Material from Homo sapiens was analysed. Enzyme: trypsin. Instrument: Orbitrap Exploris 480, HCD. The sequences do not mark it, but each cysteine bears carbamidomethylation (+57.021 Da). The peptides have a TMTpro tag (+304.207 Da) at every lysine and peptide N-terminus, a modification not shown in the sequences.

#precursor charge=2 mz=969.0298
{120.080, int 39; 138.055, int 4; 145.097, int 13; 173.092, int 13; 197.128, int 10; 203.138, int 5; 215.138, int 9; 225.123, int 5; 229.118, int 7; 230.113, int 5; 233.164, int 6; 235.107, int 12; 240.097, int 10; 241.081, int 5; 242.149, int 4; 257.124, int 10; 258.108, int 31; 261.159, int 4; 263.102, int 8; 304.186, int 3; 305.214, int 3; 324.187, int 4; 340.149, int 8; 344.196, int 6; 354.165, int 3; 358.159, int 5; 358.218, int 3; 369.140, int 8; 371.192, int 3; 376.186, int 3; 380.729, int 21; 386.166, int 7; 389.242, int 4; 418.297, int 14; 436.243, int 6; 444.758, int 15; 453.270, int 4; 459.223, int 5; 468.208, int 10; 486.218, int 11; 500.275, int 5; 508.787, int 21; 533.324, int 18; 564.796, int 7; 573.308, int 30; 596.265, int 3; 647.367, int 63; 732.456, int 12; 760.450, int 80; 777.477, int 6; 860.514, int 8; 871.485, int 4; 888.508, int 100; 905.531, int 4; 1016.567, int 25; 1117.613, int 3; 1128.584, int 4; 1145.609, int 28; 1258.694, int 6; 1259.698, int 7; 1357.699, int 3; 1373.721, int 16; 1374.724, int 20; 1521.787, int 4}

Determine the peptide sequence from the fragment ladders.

The precursor at m/z 969.0298, charge 2+, has a neutral mass of 1936.045 Da.

We read the b series from the N-terminus, starting from a proton (1.007):
b1 418.297: +417.290 = L/I with the terminal +304.21
b2 533.324: +115.027 = D
b3 647.367: +114.043 = N
b4 760.450: +113.083 = L/I
b5 888.508: +128.058 = Q
b6 1016.567: +128.059 = Q
b7 1145.609: +129.042 = E
b8 1258.694: +113.085 = L/I
b9 1373.721: +115.027 = D
Final b -> MH+ less water: 545.32 = a gap (residues unknown)

That gives LDNLQQELD[545.32 Da]; these steps do not settle the rest. Each L may be isoleucine.

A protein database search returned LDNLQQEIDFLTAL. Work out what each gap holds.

The gap of 545.32 is FLTAL, calculated 545.321.
Its calculated mass is 1936.048 Da, and the precursor gives 1936.045.

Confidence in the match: 99%
Fragment ions: 203.14 [y2]; 304.19 [y3]; 418.30 [b1]; 533.32 [b2]; 647.37 [b3]; 760.45 [b4]; 888.51 [b5]; 1016.57 [b6]; 1145.61 [b7]; 1258.69 [b8]; 1373.72 [b9]; 871.49 [b5-NH3]; 1128.58 [b7-NH3]; 732.46 [a4]; 860.51 [a5]; 1117.61 [a7]; 145.10 [int. TA-CO]; 173.09 [int. TA]; 197.13 [int. LT-H2O]; 215.14 [int. LT]; 229.12 [int. ID]; 230.11 [int. QE-CO]; 233.16 [int. FL-CO]; 235.11 [int. DF-CO]; 240.10 [int. QE-H2O]; 242.15 [int. LQ]; 257.12 [int. QQ]; 258.11 [int. QE]; 261.16 [int. FL]; 263.10 [int. DF]; 340.15 [int. EID-H2O]; 358.16 [int. EID]; 371.19 [int. QEI]; 376.19 [int. IDF]; 386.17 [int. QQE]; 486.22 [int. QEID]; 120.08 [imm(F)]; 305.21 [tag ion]; 1259.70 [b8 iso1]; 1374.72 [b9 iso1]